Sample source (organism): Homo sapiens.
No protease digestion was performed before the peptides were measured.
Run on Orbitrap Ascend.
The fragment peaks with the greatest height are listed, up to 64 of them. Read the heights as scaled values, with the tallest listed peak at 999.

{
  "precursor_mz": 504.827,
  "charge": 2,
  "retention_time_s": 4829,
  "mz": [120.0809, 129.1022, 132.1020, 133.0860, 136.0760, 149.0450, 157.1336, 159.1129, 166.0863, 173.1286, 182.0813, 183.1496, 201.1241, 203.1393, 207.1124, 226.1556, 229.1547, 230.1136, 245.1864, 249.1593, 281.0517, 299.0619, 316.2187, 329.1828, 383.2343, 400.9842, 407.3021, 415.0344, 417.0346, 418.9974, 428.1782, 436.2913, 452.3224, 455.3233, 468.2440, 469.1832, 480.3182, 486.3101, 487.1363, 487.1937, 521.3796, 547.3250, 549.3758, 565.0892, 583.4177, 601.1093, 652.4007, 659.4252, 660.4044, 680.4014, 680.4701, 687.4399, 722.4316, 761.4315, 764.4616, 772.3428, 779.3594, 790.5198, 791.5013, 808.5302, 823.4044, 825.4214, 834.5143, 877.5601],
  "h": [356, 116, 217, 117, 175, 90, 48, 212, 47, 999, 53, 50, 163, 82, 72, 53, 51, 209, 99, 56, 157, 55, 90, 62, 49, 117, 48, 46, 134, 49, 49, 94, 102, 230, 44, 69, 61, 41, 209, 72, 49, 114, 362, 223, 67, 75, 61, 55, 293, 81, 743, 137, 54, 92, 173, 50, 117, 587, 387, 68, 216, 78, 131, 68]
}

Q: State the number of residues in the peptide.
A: Number of residues: 9.

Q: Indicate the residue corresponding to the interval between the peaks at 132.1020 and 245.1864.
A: The residue mass of leucine or isoleucine (L/I) is 113.0841, which matches the gap of 113.0844.

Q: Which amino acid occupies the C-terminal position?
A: Leucine or isoleucine, i.e. L/I.

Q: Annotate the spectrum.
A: 173.1286 (a2); 680.4701 (y6); 791.5013 (y7-NH3); 549.3758 (internal-PKPLL); 455.3233 (y4); 132.1020 (y1); 764.4616 (b7); 201.1241 (b2); 452.3224 (internal-KPLL); 245.1864 (y2); 436.2913 (internal-PKPL); 877.5601 (b8); 808.5302 (y7); 583.4177 (y5); 329.1828 (b3)

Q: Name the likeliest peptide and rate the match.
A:
  SIQPKPLLL (prob. 99%)

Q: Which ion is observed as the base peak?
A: The m/z 173.1286 peak is a2, meaning the first 2 residues (SI), charge 1+, minus CO.

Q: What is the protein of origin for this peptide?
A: Cyclic AMP-dependent transcription factor ATF-6 alpha (ATF6, P18850), residues 178 to 186.

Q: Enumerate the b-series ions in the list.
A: b2, b3, b7 and b8.

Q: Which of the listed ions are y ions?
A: y1, y2, y4, y5, y6 and y7.